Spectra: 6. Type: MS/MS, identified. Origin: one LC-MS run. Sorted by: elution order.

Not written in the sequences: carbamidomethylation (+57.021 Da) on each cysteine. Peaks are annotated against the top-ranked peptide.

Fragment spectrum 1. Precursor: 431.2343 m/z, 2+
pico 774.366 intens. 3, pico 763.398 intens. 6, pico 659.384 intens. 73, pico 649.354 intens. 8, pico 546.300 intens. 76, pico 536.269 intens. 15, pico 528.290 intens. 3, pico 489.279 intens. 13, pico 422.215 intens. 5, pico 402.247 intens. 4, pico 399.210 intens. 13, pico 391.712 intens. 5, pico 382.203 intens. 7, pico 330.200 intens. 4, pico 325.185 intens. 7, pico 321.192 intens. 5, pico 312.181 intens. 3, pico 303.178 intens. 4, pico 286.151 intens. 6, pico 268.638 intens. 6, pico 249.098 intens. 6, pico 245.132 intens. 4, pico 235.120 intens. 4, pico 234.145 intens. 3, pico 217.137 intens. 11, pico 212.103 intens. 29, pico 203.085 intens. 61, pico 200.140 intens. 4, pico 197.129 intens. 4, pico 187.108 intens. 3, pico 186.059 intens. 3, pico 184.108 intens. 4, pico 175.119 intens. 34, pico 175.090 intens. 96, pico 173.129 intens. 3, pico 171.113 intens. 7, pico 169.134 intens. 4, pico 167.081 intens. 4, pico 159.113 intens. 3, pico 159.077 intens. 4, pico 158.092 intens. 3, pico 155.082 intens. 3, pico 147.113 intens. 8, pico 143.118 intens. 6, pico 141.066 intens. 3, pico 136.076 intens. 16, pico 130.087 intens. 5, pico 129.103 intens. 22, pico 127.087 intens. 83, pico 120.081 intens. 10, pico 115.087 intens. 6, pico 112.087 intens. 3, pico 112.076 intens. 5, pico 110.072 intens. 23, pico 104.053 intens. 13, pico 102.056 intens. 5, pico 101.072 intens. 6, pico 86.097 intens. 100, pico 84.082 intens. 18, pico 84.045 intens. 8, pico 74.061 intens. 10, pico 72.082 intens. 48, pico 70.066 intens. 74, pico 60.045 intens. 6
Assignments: 60.05 = imm. S; 72.08 = imm. V; 84.05 = imm. Q-NH3; 86.10 = imm. L/I; 101.07 = imm. Q; 104.05 = imm. M; 112.09 = imm. R-NH3; 143.12 = LG-CO internal; 158.09 = y1-NH3; 159.11 = SV-CO internal; 171.11 = LG internal; 175.09 = a2; 175.12 = y1; 187.11 = SV internal; 203.09 = b2; 217.14 = ML-CO internal; 245.13 = ML internal; 286.15 = y2-NH3; 303.18 = y2; 321.19 = y6-H2O++; 402.25 = y3; 489.28 = y4; 528.29 = y5-H2O; 546.30 = y5; 659.38 = y6
Assignment: AMLGSVQR 99%
Precursor error: +0.3 ppm; Intensity explained: 57%; Cleavages seen: 6 of 7; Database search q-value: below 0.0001

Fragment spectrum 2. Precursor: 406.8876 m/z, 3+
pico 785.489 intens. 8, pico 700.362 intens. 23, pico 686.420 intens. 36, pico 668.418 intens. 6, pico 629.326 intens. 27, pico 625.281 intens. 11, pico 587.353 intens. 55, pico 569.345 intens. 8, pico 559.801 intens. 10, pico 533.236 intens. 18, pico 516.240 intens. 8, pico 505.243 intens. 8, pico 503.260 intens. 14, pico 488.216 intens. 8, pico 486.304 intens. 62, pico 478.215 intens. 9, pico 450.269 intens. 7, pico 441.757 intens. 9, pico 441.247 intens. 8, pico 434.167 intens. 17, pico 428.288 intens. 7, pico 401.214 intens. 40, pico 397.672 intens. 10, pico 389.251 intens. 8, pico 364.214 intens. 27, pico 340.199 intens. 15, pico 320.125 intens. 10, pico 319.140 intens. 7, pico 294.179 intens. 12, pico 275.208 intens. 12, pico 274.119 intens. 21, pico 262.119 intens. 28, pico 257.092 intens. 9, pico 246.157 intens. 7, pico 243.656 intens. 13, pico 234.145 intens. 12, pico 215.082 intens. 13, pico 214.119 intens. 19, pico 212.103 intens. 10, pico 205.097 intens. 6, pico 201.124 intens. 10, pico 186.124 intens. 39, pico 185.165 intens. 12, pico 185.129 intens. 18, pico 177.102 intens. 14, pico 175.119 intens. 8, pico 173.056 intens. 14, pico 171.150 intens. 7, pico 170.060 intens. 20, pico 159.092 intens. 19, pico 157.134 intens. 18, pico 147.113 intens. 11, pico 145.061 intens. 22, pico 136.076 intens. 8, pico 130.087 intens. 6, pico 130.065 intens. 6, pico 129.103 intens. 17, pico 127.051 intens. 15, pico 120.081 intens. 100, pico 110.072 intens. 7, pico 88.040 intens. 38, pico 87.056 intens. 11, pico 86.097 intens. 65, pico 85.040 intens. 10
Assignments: 87.06 = imm. N; 88.04 = a1; 120.08 = imm. F; 129.10 = y1-H2O; 130.09 = y1-NH3; 145.06 = a2; 147.11 = y1; 173.06 = b2; 177.10 = GF-CO internal; 186.12 = NV-CO internal; 201.12 = VT internal; 205.10 = GF internal; 212.10 = PN internal; 214.12 = NV internal; 243.66 = y4++; 262.12 = FN internal; 275.21 = y2; 294.18 = y5++; 319.14 = GFN internal; 320.13 = b3; 340.20 = PNK internal; 389.25 = y3; 401.21 = parent-NH3+++; 434.17 = b4; 441.25 = TPNK internal; 441.76 = y8-NH3++; 450.27 = y8++; 486.30 = y4; 505.24 = a5; 533.24 = b5; 569.35 = y5-H2O; 587.35 = y5; 686.42 = y6; 785.49 = y7
Assignment: DGFNVVTPNKK 99%
Precursor error: +0.4 ppm; Intensity explained: 62%; Cleavages seen: 9 of 10; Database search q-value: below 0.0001

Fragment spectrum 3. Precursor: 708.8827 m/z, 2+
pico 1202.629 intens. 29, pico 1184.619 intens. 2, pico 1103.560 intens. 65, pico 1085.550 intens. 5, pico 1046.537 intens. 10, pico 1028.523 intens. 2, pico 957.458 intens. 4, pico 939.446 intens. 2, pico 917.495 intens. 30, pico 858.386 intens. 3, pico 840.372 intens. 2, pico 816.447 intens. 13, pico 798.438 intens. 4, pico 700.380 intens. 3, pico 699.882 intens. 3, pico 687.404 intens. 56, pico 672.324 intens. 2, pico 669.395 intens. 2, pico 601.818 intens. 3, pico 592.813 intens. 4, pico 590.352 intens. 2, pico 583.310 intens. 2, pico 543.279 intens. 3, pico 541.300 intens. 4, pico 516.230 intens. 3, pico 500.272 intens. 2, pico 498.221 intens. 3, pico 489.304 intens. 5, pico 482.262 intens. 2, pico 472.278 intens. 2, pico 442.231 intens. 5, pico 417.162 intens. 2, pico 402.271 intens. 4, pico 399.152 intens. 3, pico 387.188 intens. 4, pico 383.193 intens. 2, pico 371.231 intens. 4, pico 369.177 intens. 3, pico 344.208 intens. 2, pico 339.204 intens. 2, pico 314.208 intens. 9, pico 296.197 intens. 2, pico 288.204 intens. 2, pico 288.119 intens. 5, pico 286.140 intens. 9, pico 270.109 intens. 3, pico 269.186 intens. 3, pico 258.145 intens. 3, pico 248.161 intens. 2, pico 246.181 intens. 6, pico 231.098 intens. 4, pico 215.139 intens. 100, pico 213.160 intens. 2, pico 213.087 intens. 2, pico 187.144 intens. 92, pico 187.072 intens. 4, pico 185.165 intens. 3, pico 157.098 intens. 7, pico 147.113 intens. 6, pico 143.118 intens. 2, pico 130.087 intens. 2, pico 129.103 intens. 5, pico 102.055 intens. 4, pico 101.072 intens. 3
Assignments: 102.06 = imm. E; 129.10 = y1-H2O; 130.09 = y1-NH3; 147.11 = y1; 157.10 = VG internal; 185.17 = LV-CO internal; 187.07 = GE internal; 187.14 = a2; 213.09 = ET-H2O internal; 213.16 = LV internal; 215.14 = b2; 231.10 = ET internal; 246.18 = y2; 270.11 = GET-H2O internal; 286.14 = VGE internal; 288.12 = GET internal; 296.20 = b3-H2O; 314.21 = b3; 344.21 = y7++; 371.23 = b4; 387.19 = VGET internal; 402.27 = y4; 417.16 = GETE internal; 442.23 = PTSGV internal; 472.28 = y5-NH3; 482.26 = b5-H2O; 489.30 = y5; 500.27 = b5; 541.30 = PTSGVV internal; 543.28 = y11-H2O++; 583.31 = b6-H2O; 590.35 = y6; 592.81 = y12-H2O++; 601.82 = y12++; 669.40 = y7-H2O; 687.40 = y7; 699.88 = parent-H2O++; 700.38 = parent-H2O++ isotope; 798.44 = y8-H2O; 816.45 = y8; 917.50 = y9; 1028.52 = y10-H2O; 1046.54 = y10; 1085.55 = y11-H2O; 1103.56 = y11; 1184.62 = y12-H2O; 1202.63 = y12
Assignment: TLVGETEPTSGVVK 99%
Precursor error: +0.1 ppm; Intensity explained: 92%; Cleavages seen: 11 of 13; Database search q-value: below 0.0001

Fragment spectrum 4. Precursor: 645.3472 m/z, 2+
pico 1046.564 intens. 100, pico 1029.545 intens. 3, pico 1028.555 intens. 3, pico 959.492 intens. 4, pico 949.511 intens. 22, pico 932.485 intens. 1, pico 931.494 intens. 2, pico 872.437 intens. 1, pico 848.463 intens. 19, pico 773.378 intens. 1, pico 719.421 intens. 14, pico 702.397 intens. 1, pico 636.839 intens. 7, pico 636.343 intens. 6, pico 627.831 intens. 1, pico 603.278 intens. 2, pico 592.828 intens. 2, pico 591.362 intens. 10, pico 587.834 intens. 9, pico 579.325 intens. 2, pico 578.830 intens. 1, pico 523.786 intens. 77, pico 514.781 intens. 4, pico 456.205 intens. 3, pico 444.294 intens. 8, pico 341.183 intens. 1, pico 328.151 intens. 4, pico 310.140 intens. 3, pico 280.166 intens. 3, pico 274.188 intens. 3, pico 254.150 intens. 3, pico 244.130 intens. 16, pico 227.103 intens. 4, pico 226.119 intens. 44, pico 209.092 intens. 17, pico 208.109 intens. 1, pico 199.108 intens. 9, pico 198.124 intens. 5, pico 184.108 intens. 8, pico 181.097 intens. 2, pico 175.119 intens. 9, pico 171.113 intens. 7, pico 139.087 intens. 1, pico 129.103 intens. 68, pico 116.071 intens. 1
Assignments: 171.11 = GL internal; 175.12 = y1; 181.10 = PT-H2O internal; 199.11 = PT internal; 226.12 = b2-H2O; 227.10 = b2-NH3; 244.13 = b2; 274.19 = y2; 310.14 = PTE-H2O internal; 328.15 = PTE internal; 341.18 = b3; 444.29 = y4; 456.21 = PTEQ internal; 514.78 = y9-H2O++; 523.79 = y9++; 578.83 = y10-H2O++; 579.33 = y10-NH3++; 587.83 = y10++; 591.36 = y5; 603.28 = PTEQF internal; 636.34 = parent-H2O++; 636.84 = parent-NH3++; 702.40 = y6-NH3; 719.42 = y6; 848.46 = y7; 931.49 = y8-H2O; 932.49 = y8-NH3; 949.51 = y8; 1028.56 = y9-H2O; 1029.55 = y9-NH3; 1046.56 = y9
Assignment: DKPTEQFGLVR 99%
Precursor error: +1.8 ppm; Intensity explained: 77%; Cleavages seen: 9 of 10; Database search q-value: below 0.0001

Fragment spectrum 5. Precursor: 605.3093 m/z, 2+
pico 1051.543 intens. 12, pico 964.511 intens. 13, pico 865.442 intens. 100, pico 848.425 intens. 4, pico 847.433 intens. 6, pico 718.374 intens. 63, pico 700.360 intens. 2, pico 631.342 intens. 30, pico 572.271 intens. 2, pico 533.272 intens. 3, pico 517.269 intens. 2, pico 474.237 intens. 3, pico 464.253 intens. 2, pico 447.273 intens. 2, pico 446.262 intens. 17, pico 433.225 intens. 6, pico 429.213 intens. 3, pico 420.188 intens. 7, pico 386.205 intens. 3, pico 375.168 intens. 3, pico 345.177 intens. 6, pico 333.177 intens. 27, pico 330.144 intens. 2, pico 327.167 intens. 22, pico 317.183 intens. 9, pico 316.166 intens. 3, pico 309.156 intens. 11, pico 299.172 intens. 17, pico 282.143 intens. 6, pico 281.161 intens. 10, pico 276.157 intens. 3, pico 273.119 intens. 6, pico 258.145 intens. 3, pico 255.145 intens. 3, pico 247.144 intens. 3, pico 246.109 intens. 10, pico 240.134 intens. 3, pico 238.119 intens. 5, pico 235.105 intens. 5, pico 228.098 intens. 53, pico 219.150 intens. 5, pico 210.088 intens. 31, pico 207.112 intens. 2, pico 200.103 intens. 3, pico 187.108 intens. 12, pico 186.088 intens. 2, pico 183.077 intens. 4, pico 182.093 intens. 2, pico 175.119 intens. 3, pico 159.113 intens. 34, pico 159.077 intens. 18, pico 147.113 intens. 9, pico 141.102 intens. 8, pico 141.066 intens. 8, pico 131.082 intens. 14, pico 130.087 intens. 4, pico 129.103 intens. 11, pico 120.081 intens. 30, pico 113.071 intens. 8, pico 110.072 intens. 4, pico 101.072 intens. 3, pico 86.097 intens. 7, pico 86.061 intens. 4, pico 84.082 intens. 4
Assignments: 84.08 = imm. K-NH3; 86.10 = imm. L/I; 101.07 = imm. Q; 120.08 = imm. F; 129.10 = y1-H2O; 130.09 = y1-NH3; 131.08 = a2; 141.07 = b2-H2O; 147.11 = y1; 159.08 = b2; 159.11 = SV-CO internal; 186.09 = GQ internal; 187.11 = SV internal; 207.11 = FS-CO internal; 219.15 = VF-CO internal; 228.10 = b3-H2O; 235.11 = FS internal; 246.11 = b3; 247.14 = VF internal; 258.15 = y2-H2O; 273.12 = SGQ internal; 276.16 = y2; 299.17 = GQI internal; 317.18 = a4; 327.17 = b4-H2O; 333.18 = y3; 345.18 = b4; 386.21 = SGQI internal; 420.19 = FSGQ internal; 433.23 = y8++; 446.26 = y4; 447.27 = y4 isotope; 474.24 = b5-H2O; 517.27 = y10-H2O++; 631.34 = y6; 700.36 = y7-H2O; 718.37 = y7; 847.43 = y8-H2O; 848.43 = y8-H2O isotope; 865.44 = y8; 964.51 = y9; 1051.54 = y10
Assignment: GTSVFSGQIGEK 99%
Precursor error: +0.3 ppm; Intensity explained: 83%; Cleavages seen: 9 of 11; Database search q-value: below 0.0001

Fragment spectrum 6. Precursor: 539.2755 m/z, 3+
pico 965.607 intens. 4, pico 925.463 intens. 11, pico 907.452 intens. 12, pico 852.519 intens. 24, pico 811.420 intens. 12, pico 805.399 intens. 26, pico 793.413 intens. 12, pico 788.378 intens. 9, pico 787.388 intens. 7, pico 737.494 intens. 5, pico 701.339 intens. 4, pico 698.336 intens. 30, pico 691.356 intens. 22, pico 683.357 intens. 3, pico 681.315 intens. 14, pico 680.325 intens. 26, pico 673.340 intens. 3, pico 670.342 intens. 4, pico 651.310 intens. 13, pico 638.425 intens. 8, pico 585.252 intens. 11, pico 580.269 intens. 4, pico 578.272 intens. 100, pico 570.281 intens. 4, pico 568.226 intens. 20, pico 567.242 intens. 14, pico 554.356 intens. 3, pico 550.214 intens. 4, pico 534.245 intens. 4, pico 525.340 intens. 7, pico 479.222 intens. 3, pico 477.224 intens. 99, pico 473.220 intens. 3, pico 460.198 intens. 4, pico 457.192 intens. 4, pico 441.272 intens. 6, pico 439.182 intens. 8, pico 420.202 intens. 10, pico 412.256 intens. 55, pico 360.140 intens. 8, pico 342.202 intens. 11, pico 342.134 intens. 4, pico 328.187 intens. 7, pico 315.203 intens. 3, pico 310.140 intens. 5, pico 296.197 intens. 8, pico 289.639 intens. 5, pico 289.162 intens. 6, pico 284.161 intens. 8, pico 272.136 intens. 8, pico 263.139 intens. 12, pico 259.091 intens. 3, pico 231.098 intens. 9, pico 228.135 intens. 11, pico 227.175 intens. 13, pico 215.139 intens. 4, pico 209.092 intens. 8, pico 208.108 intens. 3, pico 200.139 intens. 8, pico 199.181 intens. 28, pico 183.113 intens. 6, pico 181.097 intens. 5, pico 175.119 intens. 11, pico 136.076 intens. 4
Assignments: 175.12 = y1; 200.14 = LN-CO internal; 208.11 = b2-H2O; 209.09 = b2-NH3; 215.14 = LT internal; 228.14 = LN internal; 231.10 = TE internal; 259.09 = EE internal; 272.14 = y2-NH3; 289.16 = y2; 289.64 = y5++; 310.14 = b3-NH3; 342.13 = TEE-H2O internal; 360.14 = TEE internal; 420.20 = y3; 439.18 = b4-NH3; 457.19 = PTEE internal; 460.20 = y4-NH3; 473.22 = TEEL internal; 477.22 = y4; 567.24 = b5-H2O; 568.23 = b5-NH3; 570.28 = PTEEL internal; 578.27 = y5; 585.25 = b5; 670.34 = a6; 673.34 = y6-H2O; 680.33 = b6-H2O; 681.32 = b6-NH3; 683.36 = PTEELL internal; 691.36 = y6; 698.34 = b6; 787.39 = y7-H2O; 788.38 = y7-NH3; 793.41 = b7-H2O; 805.40 = y7; 811.42 = b7; 907.45 = b8-H2O; 925.46 = b8
Assignment: QPTEELLNLTGMNR 99%
Precursor error: +0.7 ppm; Intensity explained: 69%; Cleavages seen: 9 of 13; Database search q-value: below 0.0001
Looks chimeric with: ILDVLIPPAK (2+), giving 227.18 = b2; 315.20 = y3; 342.20 = b3; 412.26 = y4; 441.27 = b4; 525.34 = y5; 554.36 = b5; 638.43 = y6; 737.49 = y7; 852.52 = y8; 965.61 = y9

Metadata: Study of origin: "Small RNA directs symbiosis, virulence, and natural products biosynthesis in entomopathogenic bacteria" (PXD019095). The sample material stems from Photorhabdus laumondii. The study examines how the Hfq-dependent small RNA ArcZ controls specialized metabolite production in entomopathogenic bacteria by base-pairing with the mRNA of the repressor HexA. Label-free proteomics of bacterial cell pellets was used alongside transcriptomics to describe the regulon. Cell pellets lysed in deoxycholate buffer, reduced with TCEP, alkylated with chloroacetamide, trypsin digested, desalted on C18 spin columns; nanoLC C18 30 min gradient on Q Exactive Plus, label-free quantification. The peptides result from digestion with trypsin.